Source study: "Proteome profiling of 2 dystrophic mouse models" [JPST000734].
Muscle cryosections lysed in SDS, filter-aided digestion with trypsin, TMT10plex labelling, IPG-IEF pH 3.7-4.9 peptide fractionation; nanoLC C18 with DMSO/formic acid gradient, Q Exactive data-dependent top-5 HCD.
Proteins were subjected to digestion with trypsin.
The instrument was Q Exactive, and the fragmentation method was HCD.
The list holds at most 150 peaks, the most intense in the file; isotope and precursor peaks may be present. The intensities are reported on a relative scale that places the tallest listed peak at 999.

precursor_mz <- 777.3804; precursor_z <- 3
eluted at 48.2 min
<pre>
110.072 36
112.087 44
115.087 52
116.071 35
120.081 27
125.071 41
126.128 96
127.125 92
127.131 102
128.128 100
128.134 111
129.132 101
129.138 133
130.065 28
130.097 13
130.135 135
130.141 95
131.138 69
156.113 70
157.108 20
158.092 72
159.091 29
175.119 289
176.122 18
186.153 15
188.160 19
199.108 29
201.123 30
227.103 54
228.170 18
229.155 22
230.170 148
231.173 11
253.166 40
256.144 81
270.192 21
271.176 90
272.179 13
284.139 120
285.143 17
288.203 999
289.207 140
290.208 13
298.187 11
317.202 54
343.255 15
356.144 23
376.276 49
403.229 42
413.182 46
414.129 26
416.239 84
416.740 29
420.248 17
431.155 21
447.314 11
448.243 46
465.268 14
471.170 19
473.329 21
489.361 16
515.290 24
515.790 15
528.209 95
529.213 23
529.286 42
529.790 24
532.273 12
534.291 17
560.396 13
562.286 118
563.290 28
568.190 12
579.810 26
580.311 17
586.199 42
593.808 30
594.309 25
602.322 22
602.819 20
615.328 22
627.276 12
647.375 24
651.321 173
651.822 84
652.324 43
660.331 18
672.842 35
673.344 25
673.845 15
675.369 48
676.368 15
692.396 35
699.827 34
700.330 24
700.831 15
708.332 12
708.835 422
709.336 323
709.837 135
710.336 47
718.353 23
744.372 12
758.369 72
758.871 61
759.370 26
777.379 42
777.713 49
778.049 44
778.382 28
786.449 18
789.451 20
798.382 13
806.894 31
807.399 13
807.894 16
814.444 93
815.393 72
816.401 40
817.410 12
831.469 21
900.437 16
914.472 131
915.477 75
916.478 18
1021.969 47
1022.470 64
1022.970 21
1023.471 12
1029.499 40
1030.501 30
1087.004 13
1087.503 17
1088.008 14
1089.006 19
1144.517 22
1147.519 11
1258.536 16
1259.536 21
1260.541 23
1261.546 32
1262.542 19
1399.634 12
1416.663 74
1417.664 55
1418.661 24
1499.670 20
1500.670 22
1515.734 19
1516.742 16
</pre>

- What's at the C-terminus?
  Arginine (R)

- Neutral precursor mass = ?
  A neutral mass of 2329.119 Da follows from (m/z − 1.00728) × 3.

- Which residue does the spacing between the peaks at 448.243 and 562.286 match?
  The gap is 114.043, which matches asparagine (N), residue mass 114.043.

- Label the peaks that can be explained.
  y1 175.119, y2 288.203, y3 403.229, y4 532.273, y5 718.353, y7 914.472, y8 1029.499, y9 1144.517, y12 1499.670, b1 317.202, b2 448.243, b3 562.286, b4 675.369, b5 831.469, b5(2+) 416.239, b7(2+) 529.286, b8(2+) 593.808, b9(2+) 651.321, b10 1416.663, b10(2+) 708.835, b11 1515.734, b11(2+) 758.369, b12(2+) 806.894, b15(2+) 1021.969, y1-H2O 157.108, y1-NH3 158.092, y2-H2O 270.192, y2-NH3 271.176, y6-NH3 798.382, b5-NH3 814.444, b10-NH3 1399.634, b10-H2O(2+) 699.827, a2 420.248, a3 534.291, a4 647.375, prec(3+) 777.379, PE-CO internal 199.108, PE internal 227.103, PW-CO internal 256.144, PW internal 284.139, PEE internal 356.144, PWE internal 413.182, WED internal 431.155, PEED internal 471.170, PWED internal 528.209, PEEDD internal 586.199, immonium R-NH3 112.087, immonium W 159.091, cleaved tag 230.170, reporter 126.128, reporter 127.125, reporter 127.131, reporter 128.128, reporter 128.134, reporter 129.132, reporter 129.138, reporter 130.135, reporter 130.141, reporter 131.138, y1 isotope 176.122, cleaved tag isotope 231.173, y2-NH3 isotope 272.179, PW internal isotope 285.143, y2 isotope 289.207, y2 2nd isotope 290.208, b5(2+) isotope 416.740, PWED internal isotope 529.213, b7(2+) isotope 529.790, b3 isotope 563.290, b8(2+) isotope 594.309, b9(2+) isotope 651.822, b9(2+) 2nd isotope 652.324, b4 isotope 676.368, b10-H2O(2+) isotope 700.330, b10-H2O(2+) 2nd isotope 700.831, b10(2+) isotope 709.336, b10(2+) 2nd isotope 709.837, b10(2+) 3rd isotope 710.336, b11(2+) isotope 758.871, b11(2+) 2nd isotope 759.370, prec(3+) isotope 777.713, prec(3+) 2nd isotope 778.049, prec(3+) 3rd isotope 778.382, b12(2+) isotope 807.399, b12(2+) 2nd isotope 807.894, y7 isotope 915.477, y7 2nd isotope 916.478, b15(2+) isotope 1022.470, b15(2+) 2nd isotope 1022.970, b15(2+) 3rd isotope 1023.471, y8 isotope 1030.501, b10 isotope 1417.664, b10 2nd isotope 1418.661, y12 isotope 1500.670, b11 isotope 1516.742

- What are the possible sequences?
  1) (+229.16)-SMNLRPEEDDVPWEDLR	0.99

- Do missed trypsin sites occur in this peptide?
  No.

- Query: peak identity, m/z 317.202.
  Peak m/z 317.202 -> b1: the first residue (S), charge 1+.